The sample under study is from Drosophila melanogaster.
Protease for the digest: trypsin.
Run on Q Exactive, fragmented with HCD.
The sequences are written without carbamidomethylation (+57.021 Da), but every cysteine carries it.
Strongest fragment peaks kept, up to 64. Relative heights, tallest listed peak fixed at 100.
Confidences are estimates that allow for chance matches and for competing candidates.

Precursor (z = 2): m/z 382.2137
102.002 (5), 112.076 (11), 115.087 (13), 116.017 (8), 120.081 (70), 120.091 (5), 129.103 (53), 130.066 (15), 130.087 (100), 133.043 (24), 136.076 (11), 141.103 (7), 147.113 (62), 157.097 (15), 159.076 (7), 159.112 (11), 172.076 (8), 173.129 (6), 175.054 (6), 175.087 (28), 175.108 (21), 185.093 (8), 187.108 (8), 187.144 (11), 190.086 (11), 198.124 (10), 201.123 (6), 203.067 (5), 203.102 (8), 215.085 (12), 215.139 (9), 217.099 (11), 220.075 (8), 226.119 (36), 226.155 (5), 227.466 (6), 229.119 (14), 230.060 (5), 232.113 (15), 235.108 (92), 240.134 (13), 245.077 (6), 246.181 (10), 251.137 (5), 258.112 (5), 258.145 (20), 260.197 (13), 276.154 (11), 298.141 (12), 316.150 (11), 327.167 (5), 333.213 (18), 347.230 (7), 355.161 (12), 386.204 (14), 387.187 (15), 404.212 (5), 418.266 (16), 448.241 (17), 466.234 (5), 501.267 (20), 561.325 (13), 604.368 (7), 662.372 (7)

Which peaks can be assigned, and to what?
y1 +K	147.11
y2 +V	246.18
y3 +S	333.21
y4 +D	448.24
y5 +L	561.33
y6 +T	662.37
b2 +TT	203.10
y1-H2O	129.10
y1-NH3	130.09
b2-H2O	185.09
a2	175.11
internal-LDS-H2O	298.14
internal-LDS	316.15

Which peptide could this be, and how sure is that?
- TTLDSVK, probability 0.99

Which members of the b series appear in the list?
b2.

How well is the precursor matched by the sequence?
Calc. m/z 382.2134, error +0.7 ppm.

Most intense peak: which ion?
The signal at m/z 130.087 is annotated y1-NH3: the last residue (K), charge 1+ after loss of ammonia.